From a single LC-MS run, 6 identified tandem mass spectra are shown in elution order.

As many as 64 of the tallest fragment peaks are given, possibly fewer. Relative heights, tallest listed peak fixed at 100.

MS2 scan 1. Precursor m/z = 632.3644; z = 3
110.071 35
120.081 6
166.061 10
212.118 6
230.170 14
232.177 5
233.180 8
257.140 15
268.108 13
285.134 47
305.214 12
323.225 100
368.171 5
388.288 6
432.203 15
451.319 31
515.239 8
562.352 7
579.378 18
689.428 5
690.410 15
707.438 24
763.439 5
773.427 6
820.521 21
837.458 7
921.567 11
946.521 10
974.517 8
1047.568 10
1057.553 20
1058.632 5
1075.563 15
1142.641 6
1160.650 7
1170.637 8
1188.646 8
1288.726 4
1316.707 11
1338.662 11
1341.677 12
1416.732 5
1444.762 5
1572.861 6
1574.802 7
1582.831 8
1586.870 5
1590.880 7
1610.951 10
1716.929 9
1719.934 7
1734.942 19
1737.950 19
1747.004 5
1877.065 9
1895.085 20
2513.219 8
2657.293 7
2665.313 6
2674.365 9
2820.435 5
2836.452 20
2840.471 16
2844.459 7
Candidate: (tmtpro)-FHFTHTIQQK(tmtpro)
ID confidence: 0.99
Other candidates: none close
Theoretical neutral mass: 1894.0710 Da; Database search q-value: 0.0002; From protein: Neurofascin (Nfasc, P97685); Organism: Rattus norvegicus; Order taken from the database: F1-T4
Fragment matches:
ion	m/z
Imm-H	110.071
Imm-F	120.081
intact tag	305.214
y1	451.319
y2-NH3	562.352
y2	579.378
y3-H2O	689.428
y3-NH3	690.410
y3	707.438
y4	820.521
b4	837.458
y5	921.567
a5	946.521
b5	974.517
a6	1047.568
b6-H2O	1057.553
y6	1058.632
b6	1075.563
y7-NH3	1142.641
a7	1160.650
b7-H2O	1170.637
b7	1188.646
y8-H2O	1288.726
b8	1316.707
b9	1444.762
prec	1895.085

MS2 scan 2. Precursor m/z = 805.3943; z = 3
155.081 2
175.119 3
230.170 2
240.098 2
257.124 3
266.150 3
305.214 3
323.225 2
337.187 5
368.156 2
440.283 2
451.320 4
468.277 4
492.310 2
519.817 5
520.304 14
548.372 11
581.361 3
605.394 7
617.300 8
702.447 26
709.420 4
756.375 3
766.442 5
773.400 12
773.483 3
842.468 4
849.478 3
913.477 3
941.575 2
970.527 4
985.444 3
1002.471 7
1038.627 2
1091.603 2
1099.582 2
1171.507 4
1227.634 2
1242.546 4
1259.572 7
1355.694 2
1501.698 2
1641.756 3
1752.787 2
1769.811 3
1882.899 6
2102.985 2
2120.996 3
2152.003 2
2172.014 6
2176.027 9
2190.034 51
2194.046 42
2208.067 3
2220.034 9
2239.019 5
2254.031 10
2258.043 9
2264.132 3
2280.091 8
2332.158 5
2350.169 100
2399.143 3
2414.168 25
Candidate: (tmtpro)-YLQGM(ox)LEAGEGGDRPGSGGSR
ID confidence: 0.99
Other candidates: none close
Theoretical neutral mass: 2413.1617 Da; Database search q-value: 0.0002; Order taken from the database: L6-E7, A8-E10, G11-D13, P15-S20
Fragment matches:
ion	m/z
y1	175.119
intact tag	305.214
a1	440.283
b1	468.277
b2	581.361
y7	617.300
b3	709.420
y8-NH3	756.375
b4	766.442
y8	773.400
b5-CH4SO	849.478
b5	913.477
y11-NH3	985.444
y11	1002.471
b7-CH4SO	1091.603
y13-NH3	1171.507
y14-NH3	1242.546
y14	1259.572
y16	1501.698
y18-CH4SO	1641.756
y19-CH4SO	1769.811
y20-CH4SO	1882.899
prec	2414.168

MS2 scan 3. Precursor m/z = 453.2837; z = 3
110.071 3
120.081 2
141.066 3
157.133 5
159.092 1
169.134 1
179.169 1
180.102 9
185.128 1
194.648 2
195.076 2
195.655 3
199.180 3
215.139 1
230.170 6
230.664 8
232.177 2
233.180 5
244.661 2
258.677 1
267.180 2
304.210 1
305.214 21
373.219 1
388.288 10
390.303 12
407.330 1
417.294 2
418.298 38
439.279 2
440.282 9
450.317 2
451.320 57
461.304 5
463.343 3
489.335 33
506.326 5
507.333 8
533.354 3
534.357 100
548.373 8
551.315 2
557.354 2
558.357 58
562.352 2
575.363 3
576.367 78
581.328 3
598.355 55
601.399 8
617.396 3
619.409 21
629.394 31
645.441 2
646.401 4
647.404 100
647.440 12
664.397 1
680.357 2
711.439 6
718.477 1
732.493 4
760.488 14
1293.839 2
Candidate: (tmtpro)-IASAIM(ox)K(tmtpro)
ID confidence: 0.99
Other candidates: none close
Theoretical neutral mass: 1356.8296 Da; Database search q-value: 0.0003; From protein: Fumarate hydratase, mitochondrial (Fh, P14408); Organism: Rattus norvegicus; Order taken from the database: none
Fragment matches:
ion	m/z
internal-AI-CO	157.133
internal-AI	185.128
intact tag	305.214
a1	390.303
b1	418.298
y1	451.320
b2	489.335
y2-CH4SO	534.357
a3	548.373
b3-H2O	558.357
b3	576.367
y2-NH3	581.328
y2	598.355
a4	619.409
b4-H2O	629.394
b4	647.404
y3-CH4SO	647.440
y3	711.439
y4-CH4SO	718.477
a5	732.493
b5	760.488

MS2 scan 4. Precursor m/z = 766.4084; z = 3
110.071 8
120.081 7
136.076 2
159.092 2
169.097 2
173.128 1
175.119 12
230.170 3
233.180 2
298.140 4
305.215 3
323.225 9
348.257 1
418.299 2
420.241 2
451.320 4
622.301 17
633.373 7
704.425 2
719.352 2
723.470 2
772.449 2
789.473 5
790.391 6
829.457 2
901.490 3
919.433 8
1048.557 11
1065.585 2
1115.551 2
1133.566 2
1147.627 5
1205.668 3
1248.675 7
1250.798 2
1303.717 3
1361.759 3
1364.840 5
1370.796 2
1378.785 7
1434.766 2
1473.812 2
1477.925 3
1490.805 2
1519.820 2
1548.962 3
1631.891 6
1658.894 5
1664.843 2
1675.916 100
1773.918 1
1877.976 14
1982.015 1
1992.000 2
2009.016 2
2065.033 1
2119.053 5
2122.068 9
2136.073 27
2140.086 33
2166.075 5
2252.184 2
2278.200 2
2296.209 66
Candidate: (tmtpro)-DSDPAELTVFERPTFLR
ID confidence: 0.99
Other candidates: none close
Theoretical neutral mass: 2296.2024 Da; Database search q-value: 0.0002; From protein: Roundabout guidance receptor 2 (Robo2, A0ABK0LCL0); Organism: Rattus norvegicus; Order taken from the database: S2-D3, L7-T8, F10-E11, P13-L16
Fragment matches:
ion	m/z
Imm-F	120.081
internal-PA	169.097
y1	175.119
internal-PAE	298.140
intact tag	305.215
b1	420.241
b3	622.301
y5	633.373
b4	719.352
y6-NH3	772.449
y6	789.473
b5	790.391
y14-H2O^2	829.457
y7-NH3	901.490
b6	919.433
y8-NH3	1048.557
y8	1065.585
b8-H2O	1115.551
b8	1133.566
y9-NH3	1147.627
y10-NH3	1248.675
y11-NH3	1361.759
y11	1378.785
y12-NH3	1490.805
y14-NH3	1658.894
b12	1664.843
y14	1675.916
y15-NH3	1773.918
y16	1877.976
b15-H2O	1992.000

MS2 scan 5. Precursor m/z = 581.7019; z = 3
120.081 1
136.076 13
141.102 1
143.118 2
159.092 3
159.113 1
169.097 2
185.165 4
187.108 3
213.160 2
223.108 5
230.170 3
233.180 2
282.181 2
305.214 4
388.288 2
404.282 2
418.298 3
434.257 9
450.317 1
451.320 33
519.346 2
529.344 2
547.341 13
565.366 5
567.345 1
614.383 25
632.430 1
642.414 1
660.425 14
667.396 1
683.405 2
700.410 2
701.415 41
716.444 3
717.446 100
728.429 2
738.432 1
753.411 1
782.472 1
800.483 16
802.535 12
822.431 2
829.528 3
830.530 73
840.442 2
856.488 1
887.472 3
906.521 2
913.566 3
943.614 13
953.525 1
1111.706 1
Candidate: (tmtpro)-EILGIIVSYK(tmtpro)
ID confidence: 0.90
Other candidates: (tmtpro)-ELLGILVSYK(tmtpro) 0.05
Leucine and isoleucine cannot be told apart here.
Theoretical neutral mass: 1742.0839 Da; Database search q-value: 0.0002; Order taken from the database: none
Fragment matches (first sequence):
ion	m/z
Imm-Y	136.076
internal-VS-CO	159.113
internal-VS-H2O	169.097
internal-IV-CO	185.165
internal-VS	187.108
internal-IV	213.160
intact tag	305.214
b1	434.257
y1	451.320
a2	519.346
b2	547.341
y2	614.383
a3	632.430
b3-H2O	642.414
b3	660.425
y3-H2O	683.405
y3	701.415
b4	717.446
y4-H2O	782.472
y4	800.483
a5	802.535
b5	830.530
y5	913.566
b6	943.614
b8-H2O	1111.706

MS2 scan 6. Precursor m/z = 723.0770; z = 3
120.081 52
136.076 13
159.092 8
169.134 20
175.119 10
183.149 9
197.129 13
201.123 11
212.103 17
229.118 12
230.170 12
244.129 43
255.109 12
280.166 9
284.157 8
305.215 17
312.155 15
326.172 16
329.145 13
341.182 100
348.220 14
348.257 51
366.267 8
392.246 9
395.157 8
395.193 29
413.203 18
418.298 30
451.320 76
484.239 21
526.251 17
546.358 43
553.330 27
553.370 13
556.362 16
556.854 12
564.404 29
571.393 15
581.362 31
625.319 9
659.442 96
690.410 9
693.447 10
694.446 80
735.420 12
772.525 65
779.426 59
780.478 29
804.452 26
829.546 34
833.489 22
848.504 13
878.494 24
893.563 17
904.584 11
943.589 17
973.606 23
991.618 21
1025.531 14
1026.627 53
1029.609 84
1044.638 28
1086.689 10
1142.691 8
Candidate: (tmtpro)-TFPEVM(ox)IPVFDILLGR
ID confidence: 0.99
Other candidates: none close
Theoretical neutral mass: 2166.2083 Da; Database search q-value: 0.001; From protein: Ubiquitin conjugation factor E4 A (Ube4a, Q6P7A2); Organism: Rattus norvegicus; Order taken from the database: T1-F2, P3-E4, P8-V9, F10-D11, I12-G15
Fragment matches:
ion	m/z
Imm-F	120.081
y1	175.119
intact tag	305.215
b2	553.330
y5	571.393
b4	779.426
y7	833.489
b5	878.494
b6	1025.531
y9	1029.609
y10	1142.691

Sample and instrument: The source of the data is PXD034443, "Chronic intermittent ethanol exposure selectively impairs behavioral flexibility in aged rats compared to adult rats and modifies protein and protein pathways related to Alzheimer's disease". The sample is from Rattus norvegicus. Protease: trypsin. The spectra were recorded on Q Exactive HF.